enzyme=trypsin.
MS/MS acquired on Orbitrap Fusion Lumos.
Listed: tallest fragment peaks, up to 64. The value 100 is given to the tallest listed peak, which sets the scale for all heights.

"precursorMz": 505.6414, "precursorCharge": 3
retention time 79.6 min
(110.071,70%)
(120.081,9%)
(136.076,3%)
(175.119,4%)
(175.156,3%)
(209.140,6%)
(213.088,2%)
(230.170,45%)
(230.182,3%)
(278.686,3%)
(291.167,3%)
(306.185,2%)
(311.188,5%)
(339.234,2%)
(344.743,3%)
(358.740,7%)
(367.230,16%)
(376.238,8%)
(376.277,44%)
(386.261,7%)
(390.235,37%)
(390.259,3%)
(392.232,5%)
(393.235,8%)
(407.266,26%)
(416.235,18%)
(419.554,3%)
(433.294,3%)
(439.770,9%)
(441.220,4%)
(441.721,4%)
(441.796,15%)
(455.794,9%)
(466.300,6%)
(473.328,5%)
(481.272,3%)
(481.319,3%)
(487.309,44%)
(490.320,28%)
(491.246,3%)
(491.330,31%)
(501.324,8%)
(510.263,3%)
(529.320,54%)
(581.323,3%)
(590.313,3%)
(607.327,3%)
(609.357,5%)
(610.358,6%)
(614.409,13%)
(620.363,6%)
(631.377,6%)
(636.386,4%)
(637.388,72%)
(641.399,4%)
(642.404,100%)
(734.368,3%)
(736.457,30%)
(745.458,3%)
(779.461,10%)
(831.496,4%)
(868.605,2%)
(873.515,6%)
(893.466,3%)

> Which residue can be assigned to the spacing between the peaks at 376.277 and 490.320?
It works out to 114.043, which fits asparagine (N) (residue mass 114.043).

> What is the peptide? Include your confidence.
[TMT6plex]-GELIHVFNK[TMT6plex]
Confidence: 99%

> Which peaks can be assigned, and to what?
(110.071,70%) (imm. H)
(120.081,9%) (imm. F)
(136.076,3%) (unknown)
(175.119,4%) (unknown)
(175.156,3%) (unknown)
(209.140,6%) (unknown)
(213.088,2%) (unknown)
(230.170,45%) (whole tag)
(230.182,3%) (unknown)
(278.686,3%) (unknown)
(291.167,3%) (unknown)
(306.185,2%) (unknown)
(311.188,5%) (unknown)
(339.234,2%) (unknown)
(344.743,3%) (unknown)
(358.740,7%) (unknown)
(367.230,16%) (unknown)
(376.238,8%) (unknown)
(376.277,44%) (y1)
(386.261,7%) (unknown)
(390.235,37%) (b5(2+))
(390.259,3%) (unknown)
(392.232,5%) (unknown)
(393.235,8%) (unknown)
(407.266,26%) (unknown)
(416.235,18%) (b2)
(419.554,3%) (unknown)
(433.294,3%) (unknown)
(439.770,9%) (b6(2+))
(441.220,4%) (unknown)
(441.721,4%) (unknown)
(441.796,15%) (unknown)
(455.794,9%) (unknown)
(466.300,6%) (unknown)
(473.328,5%) (unknown)
(481.272,3%) (unknown)
(481.319,3%) (unknown)
(487.309,44%) (unknown)
(490.320,28%) (y2)
(491.246,3%) (unknown)
(491.330,31%) (unknown)
(501.324,8%) (a3)
(510.263,3%) (unknown)
(529.320,54%) (b3)
(581.323,3%) (unknown)
(590.313,3%) (unknown)
(607.327,3%) (unknown)
(609.357,5%) (unknown)
(610.358,6%) (unknown)
(614.409,13%) (a4)
(620.363,6%) (y3-NH3)
(631.377,6%) (unknown)
(636.386,4%) (unknown)
(637.388,72%) (y3)
(641.399,4%) (unknown)
(642.404,100%) (b4)
(734.368,3%) (unknown)
(736.457,30%) (y4)
(745.458,3%) (unknown)
(779.461,10%) (b5)
(831.496,4%) (unknown)
(868.605,2%) (unknown)
(873.515,6%) (y5)
(893.466,3%) (unknown)

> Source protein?
5'-nucleotidase (NT5C3A, A0ABI7WGX9), residues 239 to 247.